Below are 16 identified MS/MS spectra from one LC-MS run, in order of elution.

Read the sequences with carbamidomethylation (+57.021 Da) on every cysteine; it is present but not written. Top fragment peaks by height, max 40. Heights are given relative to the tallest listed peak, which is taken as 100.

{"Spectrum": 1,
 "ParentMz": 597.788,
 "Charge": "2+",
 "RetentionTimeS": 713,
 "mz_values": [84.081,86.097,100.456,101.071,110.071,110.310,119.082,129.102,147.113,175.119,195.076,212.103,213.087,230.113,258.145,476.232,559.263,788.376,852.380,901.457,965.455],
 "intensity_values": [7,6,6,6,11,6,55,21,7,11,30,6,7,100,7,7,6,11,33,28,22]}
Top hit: TQITQM[Oxidation]AEEK, probability 90%
Mods: oxidation on M6; Monoisotopic mass: 1193.5598 Da; Bond coverage: 4 of 9; Neutral mass: 1193.561 Da; Stretches of unproven order: T1-Q2, T4-M6, A7-E9
Annotated peaks: 84.081 immonium K-NH3, 86.097 immonium L/I, 101.071 immonium Q, 129.102 y(1)-H2O, 147.113 y(1), 212.103 b(2)-H2O, 213.087 b(2)-NH3, 230.113 b(2), 258.145 y(2)-H2O, 476.232 y(4), 788.376 y(7)-CH4SO, 852.380 y(7), 901.457 y(8)-CH4SO, 965.455 y(8)

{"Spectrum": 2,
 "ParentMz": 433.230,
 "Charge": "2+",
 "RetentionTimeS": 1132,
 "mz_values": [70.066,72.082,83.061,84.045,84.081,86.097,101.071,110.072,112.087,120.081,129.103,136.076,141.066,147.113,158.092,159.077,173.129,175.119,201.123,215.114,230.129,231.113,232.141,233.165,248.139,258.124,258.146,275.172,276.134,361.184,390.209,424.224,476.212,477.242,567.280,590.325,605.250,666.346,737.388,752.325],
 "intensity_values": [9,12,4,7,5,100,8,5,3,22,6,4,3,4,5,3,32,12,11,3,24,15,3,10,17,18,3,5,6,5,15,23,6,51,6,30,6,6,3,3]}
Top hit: QFISGTGR, probability 99%
Mods: none; Monoisotopic mass: 864.4454 Da; Bond coverage: 6 of 7; Neutral mass: 864.445 Da; Stretches of unproven order: G5-T6
Annotated peaks: 84.045 immonium Q-NH3, 86.097 immonium L/I, 101.071 a(1), 112.087 immonium R-NH3, 120.081 immonium F, 141.066 internal GT-H2O, 158.092 y(1)-NH3, 159.077 internal GT, 173.129 internal IS-CO, 175.119 y(1), 201.123 internal IS, 215.114 y(2)-NH3, 232.141 y(2), 248.139 a(2), 258.124 b(2)-H2O, 258.146 internal ISG, 276.134 b(2), 390.209 y(4), 424.224 precursor-H2O++, 477.242 y(5), 590.325 y(6), 737.388 y(7)

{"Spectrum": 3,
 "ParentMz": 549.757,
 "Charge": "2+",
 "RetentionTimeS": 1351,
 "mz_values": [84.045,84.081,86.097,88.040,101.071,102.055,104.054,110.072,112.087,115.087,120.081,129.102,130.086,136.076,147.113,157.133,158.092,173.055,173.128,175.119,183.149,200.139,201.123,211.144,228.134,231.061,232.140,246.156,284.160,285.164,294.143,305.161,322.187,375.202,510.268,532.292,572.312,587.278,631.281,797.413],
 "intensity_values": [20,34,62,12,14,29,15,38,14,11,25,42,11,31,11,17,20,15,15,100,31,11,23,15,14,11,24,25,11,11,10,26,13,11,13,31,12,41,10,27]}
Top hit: DGEPLPEDAR, probability 99%
Mods: none; Monoisotopic mass: 1097.4989 Da; Bond coverage: 5 of 9; Neutral mass: 1097.499 Da; Stretches of unproven order: D1-G2, P4-L5, P6-D8
Annotated peaks: 84.045 immonium E-H2O, 86.097 immonium L/I, 88.040 a(1), 102.055 immonium E, 112.087 immonium R-NH3, 158.092 y(1)-NH3, 173.055 b(2), 175.119 y(1), 246.156 y(2), 294.143 y(5)++, 587.278 y(5), 797.413 y(7)

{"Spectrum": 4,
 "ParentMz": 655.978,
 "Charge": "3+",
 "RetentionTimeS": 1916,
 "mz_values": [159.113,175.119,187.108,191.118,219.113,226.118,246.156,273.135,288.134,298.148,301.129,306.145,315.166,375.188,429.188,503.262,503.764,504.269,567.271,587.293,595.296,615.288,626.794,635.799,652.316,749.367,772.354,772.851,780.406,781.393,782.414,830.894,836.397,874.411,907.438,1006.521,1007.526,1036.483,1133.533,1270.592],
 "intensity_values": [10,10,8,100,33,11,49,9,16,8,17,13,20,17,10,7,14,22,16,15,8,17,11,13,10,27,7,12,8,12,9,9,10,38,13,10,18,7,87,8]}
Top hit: AFSVQYHPEASPGPHDAR, probability 99%
Mods: none; Monoisotopic mass: 1964.9129 Da; Bond coverage: 12 of 17; Neutral mass: 1964.912 Da; Stretches of unproven order: A1-F2, V4-Y6, P14-D16
Annotated peaks: 159.113 internal SV-CO, 175.119 y(1), 187.108 internal SV, 191.118 a(2), 219.113 b(2), 246.156 y(2), 273.135 internal YH-CO, 288.134 b(3)-H2O, 298.148 y(5)++, 301.129 internal YH, 306.145 b(3), 315.166 internal SVQ, 375.188 y(7)++, 429.188 internal QYH, 567.271 y(11)++, 595.296 y(5), 626.794 y(12)-H2O++, 635.799 y(12)++, 652.316 y(6), 749.367 y(7), 772.354 y(14)-H2O++, 772.851 y(14)-NH3++, 830.894 y(15)++, 836.397 y(8), 874.411 y(16)++, 907.438 y(9), 1036.483 y(10), 1133.533 y(11), 1270.592 y(12)

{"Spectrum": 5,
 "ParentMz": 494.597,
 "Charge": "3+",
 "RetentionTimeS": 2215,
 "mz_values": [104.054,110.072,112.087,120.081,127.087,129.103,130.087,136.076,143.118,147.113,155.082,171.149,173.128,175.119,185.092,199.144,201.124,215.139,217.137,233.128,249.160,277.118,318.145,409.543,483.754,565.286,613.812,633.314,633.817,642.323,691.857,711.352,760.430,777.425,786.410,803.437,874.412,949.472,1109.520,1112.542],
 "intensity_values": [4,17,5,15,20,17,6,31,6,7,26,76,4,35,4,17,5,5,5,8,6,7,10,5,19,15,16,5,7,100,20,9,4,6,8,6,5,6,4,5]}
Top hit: VVGPYYTEEIRR, probability 99%
Mods: none; Monoisotopic mass: 1480.7674 Da; Bond coverage: 7 of 11; Neutral mass: 1480.769 Da; Stretches of unproven order: T7-R11
Annotated peaks: 112.087 immonium R-NH3, 127.087 internal GP-CO, 136.076 immonium Y, 155.082 internal GP, 171.149 a(2), 175.119 y(1), 199.144 b(2), 318.145 internal GPY, 409.543 y(9)+++, 483.754 y(7)++, 565.286 y(8)++, 613.812 y(9)++, 633.314 y(10)-H2O++, 633.817 y(10)-H2O++ isotope, 642.323 y(10)++, 691.857 y(11)++, 786.410 y(6)-NH3, 803.437 y(6), 949.472 y(7)-NH3, 1112.542 y(8)-NH3

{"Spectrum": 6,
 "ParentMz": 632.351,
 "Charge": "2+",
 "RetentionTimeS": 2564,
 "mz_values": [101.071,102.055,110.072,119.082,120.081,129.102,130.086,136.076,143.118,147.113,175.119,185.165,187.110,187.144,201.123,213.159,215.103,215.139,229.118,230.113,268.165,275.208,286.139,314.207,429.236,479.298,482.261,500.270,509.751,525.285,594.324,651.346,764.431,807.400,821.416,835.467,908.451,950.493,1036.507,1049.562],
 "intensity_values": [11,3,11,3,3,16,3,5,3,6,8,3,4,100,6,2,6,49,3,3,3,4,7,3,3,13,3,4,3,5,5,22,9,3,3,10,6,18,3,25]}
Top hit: TIVDAIGDGFKK, probability 99%
Mods: none; Monoisotopic mass: 1262.6871 Da; Bond coverage: 9 of 11; Neutral mass: 1262.687 Da; Stretches of unproven order: T1-I2, G9-F10
Annotated peaks: 120.081 immonium F, 129.102 y(1)-H2O, 130.086 y(1)-NH3, 147.113 y(1), 185.165 internal IV-CO, 187.110 internal VD-CO, 187.144 a(2), 213.159 internal IV, 215.103 internal VD, 215.139 b(2), 275.208 y(2), 286.139 internal VDA, 314.207 b(3), 429.236 b(4), 479.298 y(4), 482.261 b(5)-H2O, 500.270 b(5), 525.285 y(10)++, 594.324 y(5), 651.346 y(6), 764.431 y(7), 835.467 y(8), 950.493 y(9), 1049.562 y(10)

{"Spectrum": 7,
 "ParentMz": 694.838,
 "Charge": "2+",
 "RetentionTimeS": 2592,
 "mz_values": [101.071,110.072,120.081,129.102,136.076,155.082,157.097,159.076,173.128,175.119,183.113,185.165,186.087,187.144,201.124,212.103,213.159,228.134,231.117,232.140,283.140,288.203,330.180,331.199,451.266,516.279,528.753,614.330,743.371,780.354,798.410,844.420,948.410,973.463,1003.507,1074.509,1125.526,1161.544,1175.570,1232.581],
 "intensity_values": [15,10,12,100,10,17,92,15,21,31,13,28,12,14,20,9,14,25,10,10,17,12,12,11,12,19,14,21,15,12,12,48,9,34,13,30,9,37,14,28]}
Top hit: GVASTETEYYLR, probability 99%
Mods: none; Monoisotopic mass: 1387.6620 Da; Bond coverage: 10 of 11; Neutral mass: 1387.661 Da; Stretches of unproven order: G1-V2
Annotated peaks: 129.102 a(2), 136.076 immonium Y, 157.097 b(2), 159.076 internal AS, 175.119 y(1), 228.134 b(3), 288.203 y(2), 451.266 y(3), 528.753 y(8)-H2O++, 614.330 y(4), 743.371 y(5), 844.420 y(6), 973.463 y(7), 1074.509 y(8), 1161.544 y(9), 1232.581 y(10)

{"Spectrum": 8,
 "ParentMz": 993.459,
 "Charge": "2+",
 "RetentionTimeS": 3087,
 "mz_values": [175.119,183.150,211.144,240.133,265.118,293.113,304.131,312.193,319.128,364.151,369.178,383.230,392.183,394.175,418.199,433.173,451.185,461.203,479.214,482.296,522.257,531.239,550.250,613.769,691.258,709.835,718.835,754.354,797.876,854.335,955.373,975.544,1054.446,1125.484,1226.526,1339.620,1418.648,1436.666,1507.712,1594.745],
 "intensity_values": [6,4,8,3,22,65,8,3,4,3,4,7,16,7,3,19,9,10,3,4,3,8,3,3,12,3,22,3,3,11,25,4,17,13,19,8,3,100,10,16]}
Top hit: YEVSAPLTAVTYCHCSK, probability 99%
Mods: only the fixed ones; Monoisotopic mass: 1984.9023 Da; Bond coverage: 13 of 16; Neutral mass: 1984.903 Da; Stretches of unproven order: Y1-E2, C15-K17
Annotated peaks: 183.150 internal PL-CO, 211.144 internal PL, 265.118 a(2), 293.113 b(2), 312.193 internal PLT, 383.230 internal APLT, 392.183 b(3), 394.175 y(3), 461.203 b(4)-H2O, 479.214 b(4), 482.296 internal PLTAV, 522.257 a(5), 531.239 y(4), 550.250 b(5), 613.769 y(10)++, 691.258 y(5), 709.835 y(12)-H2O++, 718.835 y(12)++, 754.354 y(13)++, 797.876 y(14)++, 854.335 y(6), 955.373 y(7), 1054.446 y(8), 1125.484 y(9), 1226.526 y(10), 1339.620 y(11), 1418.648 y(12)-H2O, 1436.666 y(12), 1507.712 y(13), 1594.745 y(14)

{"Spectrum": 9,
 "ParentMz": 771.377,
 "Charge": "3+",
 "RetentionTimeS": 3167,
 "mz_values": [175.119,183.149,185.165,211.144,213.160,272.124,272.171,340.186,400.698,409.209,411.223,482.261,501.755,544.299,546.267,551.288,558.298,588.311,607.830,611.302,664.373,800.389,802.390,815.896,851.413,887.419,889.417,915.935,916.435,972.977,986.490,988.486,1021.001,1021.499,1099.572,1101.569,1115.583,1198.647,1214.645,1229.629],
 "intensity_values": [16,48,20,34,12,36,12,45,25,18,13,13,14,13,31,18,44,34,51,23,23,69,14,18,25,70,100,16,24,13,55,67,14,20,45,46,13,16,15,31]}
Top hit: VGDPLEAGTDQGALVSQQHFDK, probability 99%
Mods: none; Monoisotopic mass: 2311.1081 Da; Bond coverage: 11 of 21; Neutral mass: 2311.109 Da; Stretches of unproven order: V1-D3, P4-L5, G8-Q11, G12-A13, F20-K22
Annotated peaks: 272.124 b(3), 340.186 internal PLE, 409.209 y(3), 411.223 internal PLEA, 482.261 b(5), 546.267 y(4), 551.288 y(9)++, 611.302 b(6), 802.390 y(6), 815.896 y(15)++, 851.413 y(16)++, 889.417 y(7), 915.935 y(17)++, 916.435 y(17)++ isotope, 988.486 y(8), 1021.001 y(19)++, 1021.499 y(19)++ isotope, 1101.569 y(9), 1229.629 y(11)

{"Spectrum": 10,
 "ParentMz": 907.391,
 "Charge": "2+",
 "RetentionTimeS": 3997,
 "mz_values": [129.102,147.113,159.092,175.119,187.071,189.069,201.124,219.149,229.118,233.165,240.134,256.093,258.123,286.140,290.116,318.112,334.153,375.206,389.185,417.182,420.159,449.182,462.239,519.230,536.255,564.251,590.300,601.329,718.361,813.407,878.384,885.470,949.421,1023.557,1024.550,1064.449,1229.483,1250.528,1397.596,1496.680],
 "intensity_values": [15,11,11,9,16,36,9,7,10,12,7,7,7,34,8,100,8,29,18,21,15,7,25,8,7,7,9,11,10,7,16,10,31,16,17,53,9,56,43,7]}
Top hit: MGEVFWDACQQSPMK, probability 99%
Mods: only the fixed ones; Monoisotopic mass: 1812.7633 Da; Bond coverage: 12 of 14; Neutral mass: 1812.767 Da; Stretches of unproven order: M1-G2, P13-M14
Annotated peaks: 129.102 y(1)-H2O, 147.113 y(1), 159.092 immonium W, 187.071 internal GE, 189.069 b(2), 201.124 internal EV-CO, 229.118 internal EV, 286.140 internal GEV, 290.116 a(3), 318.112 b(3), 334.153 internal FW, 375.206 y(3), 389.185 a(4), 417.182 b(4), 449.182 internal FWD, 462.239 y(4), 536.255 a(5), 564.251 b(5), 590.300 y(5), 718.361 y(6), 878.384 y(7), 949.421 y(8), 1064.449 y(9), 1250.528 y(10), 1397.596 y(11), 1496.680 y(12)

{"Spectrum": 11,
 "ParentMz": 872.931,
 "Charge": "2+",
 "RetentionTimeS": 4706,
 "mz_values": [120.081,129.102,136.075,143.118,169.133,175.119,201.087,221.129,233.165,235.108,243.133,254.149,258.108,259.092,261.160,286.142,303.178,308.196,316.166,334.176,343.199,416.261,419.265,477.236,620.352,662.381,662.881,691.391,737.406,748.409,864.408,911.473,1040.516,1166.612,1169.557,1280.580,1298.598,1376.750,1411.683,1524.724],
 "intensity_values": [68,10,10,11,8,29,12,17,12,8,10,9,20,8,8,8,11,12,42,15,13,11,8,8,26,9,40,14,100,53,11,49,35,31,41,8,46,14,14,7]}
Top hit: VSFLEEEYGAGFIQR, probability 99%
Mods: none; Monoisotopic mass: 1743.8468 Da; Bond coverage: 11 of 14; Neutral mass: 1743.847 Da; Stretches of unproven order: V1-F3, G11-F12
Annotated peaks: 120.081 immonium F, 136.075 immonium Y, 175.119 y(1), 233.165 internal FL-CO, 235.108 internal SF, 243.133 internal LE, 259.092 internal EE, 261.160 internal FL, 303.178 y(2), 316.166 b(3)-H2O, 334.176 b(3), 416.261 y(3), 477.236 internal SFLE, 620.352 y(5), 691.391 y(6), 748.409 y(7), 911.473 y(8), 1040.516 y(9), 1169.557 y(10), 1280.580 y(11)-H2O, 1298.598 y(11), 1411.683 y(12)

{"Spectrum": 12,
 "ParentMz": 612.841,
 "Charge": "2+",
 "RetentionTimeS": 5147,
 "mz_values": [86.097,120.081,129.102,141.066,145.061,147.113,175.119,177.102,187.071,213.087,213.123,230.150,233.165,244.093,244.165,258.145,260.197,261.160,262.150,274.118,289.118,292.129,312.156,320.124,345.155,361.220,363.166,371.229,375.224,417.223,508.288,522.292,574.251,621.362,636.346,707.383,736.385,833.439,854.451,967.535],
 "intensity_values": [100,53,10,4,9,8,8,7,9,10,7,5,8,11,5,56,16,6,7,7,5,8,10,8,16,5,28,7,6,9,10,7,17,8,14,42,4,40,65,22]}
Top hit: SGLLFAQFVSR, probability 99%
Mods: none; Monoisotopic mass: 1223.6663 Da; Bond coverage: 9 of 10; Neutral mass: 1223.667 Da; Stretches of unproven order: S1-G2
Annotated peaks: 86.097 immonium L/I, 120.081 immonium F, 145.061 b(2), 175.119 y(1), 230.150 a(3), 233.165 internal LF-CO, 258.145 b(3), 261.160 internal LF, 262.150 y(2), 361.220 y(3), 371.229 b(4), 508.288 y(4), 636.346 y(5), 707.383 y(6), 854.451 y(7), 967.535 y(8)

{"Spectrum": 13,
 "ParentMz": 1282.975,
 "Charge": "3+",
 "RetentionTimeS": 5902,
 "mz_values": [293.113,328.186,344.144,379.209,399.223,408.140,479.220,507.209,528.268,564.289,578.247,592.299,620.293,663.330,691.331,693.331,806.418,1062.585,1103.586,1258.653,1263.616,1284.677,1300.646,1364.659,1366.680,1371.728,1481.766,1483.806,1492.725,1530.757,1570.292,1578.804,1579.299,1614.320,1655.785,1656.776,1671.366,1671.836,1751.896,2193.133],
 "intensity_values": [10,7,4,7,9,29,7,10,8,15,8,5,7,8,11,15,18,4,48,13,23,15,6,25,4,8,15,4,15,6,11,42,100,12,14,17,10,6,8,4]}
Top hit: YEDVLAPPAWRPVVSAPETLYQTCPTVIEGQGFR, probability 90%
Mods: only the fixed ones; Monoisotopic mass: 3845.9087 Da; Bond coverage: 14 of 33; Neutral mass: 3845.903 Da; Stretches of unproven order: Y1-E2, P7-L20, P25-V27, G30-Q31, G32-R34
Annotated peaks: 293.113 b(2), 328.186 internal DVL, 344.144 internal EDV, 379.209 y(3), 399.223 internal DVLA, 408.140 b(3), 507.209 b(4), 564.289 y(5), 592.299 a(5), 620.293 b(5), 663.330 a(6), 691.331 b(6), 693.331 y(6), 806.418 y(7), 1103.586 y(10), 1263.616 y(11), 1364.659 y(12), 1492.725 y(13), 1570.292 y(28)-NH3++, 1578.804 y(28)++, 1579.299 y(28)++ isotope, 1614.320 y(29)++, 1655.785 y(14), 1656.776 y(14) isotope

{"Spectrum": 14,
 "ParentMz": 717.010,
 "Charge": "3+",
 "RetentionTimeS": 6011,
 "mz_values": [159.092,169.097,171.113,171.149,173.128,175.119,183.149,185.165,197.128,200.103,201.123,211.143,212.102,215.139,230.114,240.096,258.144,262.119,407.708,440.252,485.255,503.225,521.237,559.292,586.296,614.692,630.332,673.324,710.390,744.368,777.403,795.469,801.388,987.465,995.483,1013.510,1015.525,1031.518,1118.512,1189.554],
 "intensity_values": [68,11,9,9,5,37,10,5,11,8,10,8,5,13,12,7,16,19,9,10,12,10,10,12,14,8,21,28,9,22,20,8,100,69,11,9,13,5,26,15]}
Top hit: FNTGTPLTQAMWGASTYFR, probability 99%
Mods: none; Monoisotopic mass: 2148.0099 Da; Bond coverage: 11 of 18; Neutral mass: 2148.008 Da; Stretches of unproven order: F1-N2, T3-T5, P6-Q9, Y17-F18
Annotated peaks: 159.092 immonium W, 175.119 y(1), 183.149 internal PL-CO, 197.128 internal LT-H2O, 200.103 internal QA, 211.143 internal PL, 212.102 internal TQ-H2O, 215.139 internal LT, 230.114 internal TQ, 262.119 b(2), 440.252 internal PLTQ, 485.255 y(3), 503.225 b(5)-H2O, 521.237 b(5), 586.296 y(4), 673.324 y(5), 744.368 y(6), 801.388 y(7), 987.465 y(8), 1013.510 b(10)-H2O, 1031.518 b(10), 1118.512 y(9), 1189.554 y(10)

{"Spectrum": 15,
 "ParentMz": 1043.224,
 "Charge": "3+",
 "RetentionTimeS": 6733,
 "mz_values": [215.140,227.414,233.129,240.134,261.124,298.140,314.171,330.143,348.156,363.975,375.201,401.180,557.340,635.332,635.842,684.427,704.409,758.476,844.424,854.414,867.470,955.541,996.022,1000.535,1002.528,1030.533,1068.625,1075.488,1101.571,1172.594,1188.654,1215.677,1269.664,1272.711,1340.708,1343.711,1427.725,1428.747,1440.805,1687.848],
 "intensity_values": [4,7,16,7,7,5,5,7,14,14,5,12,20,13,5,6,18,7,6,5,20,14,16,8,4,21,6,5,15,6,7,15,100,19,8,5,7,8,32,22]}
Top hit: KVTLLEDGVLFGPAPYSAPAAYYFPLATR, probability 99%
Mods: none; Monoisotopic mass: 3126.6430 Da; Bond coverage: 14 of 28; Neutral mass: 3126.650 Da; Stretches of unproven order: K1-E6, D7-V9, F11-G12, P13-A14, P15-Y16, P25-R29
Annotated peaks: 215.140 internal TL, 233.129 internal PY-CO, 240.134 internal APA, 261.124 internal PY, 330.143 internal PYS-H2O, 348.156 internal PYS, 557.340 y(5), 635.332 y(11)++, 684.427 b(6), 704.409 y(6), 844.424 y(15)++, 867.470 y(7), 955.541 b(9), 1030.533 y(8), 1068.625 b(10), 1101.571 y(9), 1172.594 y(10), 1269.664 y(11), 1272.711 b(12), 1340.708 y(12), 1427.725 y(13), 1440.805 b(14), 1687.848 y(15)

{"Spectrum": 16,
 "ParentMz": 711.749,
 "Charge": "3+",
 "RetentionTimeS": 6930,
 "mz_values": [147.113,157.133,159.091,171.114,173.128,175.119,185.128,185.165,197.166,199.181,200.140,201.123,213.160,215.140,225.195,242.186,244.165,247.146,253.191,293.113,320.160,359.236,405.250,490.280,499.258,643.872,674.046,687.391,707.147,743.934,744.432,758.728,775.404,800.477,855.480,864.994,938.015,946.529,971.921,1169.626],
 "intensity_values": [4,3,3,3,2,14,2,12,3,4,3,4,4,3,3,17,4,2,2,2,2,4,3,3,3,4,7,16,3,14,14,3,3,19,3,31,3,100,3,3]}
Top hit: LKYELLSLLSTVREELAR, probability 90%
Mods: none; Monoisotopic mass: 2132.2205 Da; Bond coverage: 8 of 17; Neutral mass: 2132.225 Da; Stretches of unproven order: L1-K2, L8-E15, L16-A17
Annotated peaks: 157.133 internal LA-CO, 173.128 internal LS-CO, 175.119 y(1), 185.128 internal LA, 201.123 internal LS, 242.186 b(2), 293.113 internal YE, 359.236 y(3), 405.250 b(3), 643.872 y(11)++, 687.391 y(12)++, 743.934 y(13)++, 744.432 y(13)++ isotope, 800.477 y(14)++, 864.994 y(15)++, 938.015 y(16)-NH3++, 946.529 y(16)++

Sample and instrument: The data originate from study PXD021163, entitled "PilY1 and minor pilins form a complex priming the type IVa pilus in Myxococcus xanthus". Source species: Myxococcus xanthus DK 1622. Proteolysis was carried out with trypsin. Analysis was carried out on Q Exactive.